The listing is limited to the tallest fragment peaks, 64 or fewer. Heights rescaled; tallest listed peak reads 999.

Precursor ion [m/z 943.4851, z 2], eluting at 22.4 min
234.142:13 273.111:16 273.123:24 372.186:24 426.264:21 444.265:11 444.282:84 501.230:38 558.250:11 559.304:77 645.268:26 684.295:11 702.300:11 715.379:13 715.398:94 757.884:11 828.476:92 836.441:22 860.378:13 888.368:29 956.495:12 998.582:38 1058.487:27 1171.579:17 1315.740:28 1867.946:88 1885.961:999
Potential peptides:
  SQGVEGSGWGILGVDPISK | confident, 99%
Modifications: none; Molecular formula: C83H132N22O28; Calculated monoisotopic mass: 1884.9581 Da; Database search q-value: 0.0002; Protein match: Superoxide dismutase (Amuc_1592, B2ULM5); Protein positions: 131-149; Termini: one end was not made by the enzyme
Peak annotations:
* 234.142 = y2
* 273.123 = b3
* 372.186 = b4
* 426.264 = y4-H2O
* 444.282 = y4
* 501.230 = b5
* 558.250 = b6
* 559.304 = y5
* 684.295 = b8-H2O
* 702.300 = b8
* 715.398 = y7
* 757.884 = y15++
* 828.476 = y8
* 888.368 = b9
* 998.582 = y10
* 1058.487 = b11
* 1171.579 = b12
* 1885.961 = parent

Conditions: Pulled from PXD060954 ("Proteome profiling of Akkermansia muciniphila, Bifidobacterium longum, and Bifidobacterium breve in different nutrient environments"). Biological source: Akkermansia muciniphila ATCC BAA-835. Conditions of this sample: strain: ATCC BAA-835; treatment: monoculture; medium: BHI base medium; material: cell pellet; time: 24 h. The enzyme used for digestion was trypsin. The mass spectrometer was timsTOF Pro.